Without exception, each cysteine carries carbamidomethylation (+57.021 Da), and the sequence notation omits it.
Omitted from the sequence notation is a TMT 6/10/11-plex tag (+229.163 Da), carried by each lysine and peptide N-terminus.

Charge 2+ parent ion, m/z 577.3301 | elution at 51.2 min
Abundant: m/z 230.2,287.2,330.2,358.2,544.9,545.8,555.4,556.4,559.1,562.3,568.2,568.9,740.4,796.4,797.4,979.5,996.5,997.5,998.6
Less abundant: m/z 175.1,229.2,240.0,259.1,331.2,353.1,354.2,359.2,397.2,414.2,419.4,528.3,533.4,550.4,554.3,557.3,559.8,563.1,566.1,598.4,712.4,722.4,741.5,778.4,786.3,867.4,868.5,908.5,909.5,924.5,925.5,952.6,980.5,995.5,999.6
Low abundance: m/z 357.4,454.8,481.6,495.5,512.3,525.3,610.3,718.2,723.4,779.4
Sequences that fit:
1) GAPTPSPAAR, 99%
Calculated mass: 1152.6454 Da
Precursor mass error: +0.2 ppm
Backbone bonds with an ion: 6 of 9
Precursor neutral mass: 1152.646 Da
Residues whose order the peaks leave open: P3-T4, P5-S6, P7-A8
Fragment annotation: {"175.1": "y1", "229.2": "y2-NH3", "259.1": "a1", "287.2": "b1", "330.2": "a2", "358.2": "b2", "359.2": "b2 13C", "397.2": "y4-NH3", "414.2": "y4", "528.3": "a4", "556.4": "b4", "557.3": "b4 13C", "568.2": "precursor-H2O 2+", "598.4": "y6", "712.4": "a6", "722.4": "b6-H2O", "740.4": "b6", "741.5": "b6 13C", "778.4": "y8-H2O", "796.4": "y8", "797.4": "y8 13C", "867.4": "y9", "868.5": "y9 13C", "908.5": "b8", "909.5": "b8 13C", "979.5": "b9", "980.5": "b9 13C"}

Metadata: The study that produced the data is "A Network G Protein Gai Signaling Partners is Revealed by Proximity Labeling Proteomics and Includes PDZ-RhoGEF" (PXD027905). The sample is from Homo sapiens. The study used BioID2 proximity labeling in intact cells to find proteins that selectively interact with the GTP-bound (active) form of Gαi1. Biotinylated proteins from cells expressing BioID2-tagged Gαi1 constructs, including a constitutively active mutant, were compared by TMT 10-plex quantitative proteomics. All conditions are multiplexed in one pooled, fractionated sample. Proteolytic enzyme: trypsin. Instrument: Orbitrap Fusion, CID. MS2 resolution: low (0.5 m/z tolerance).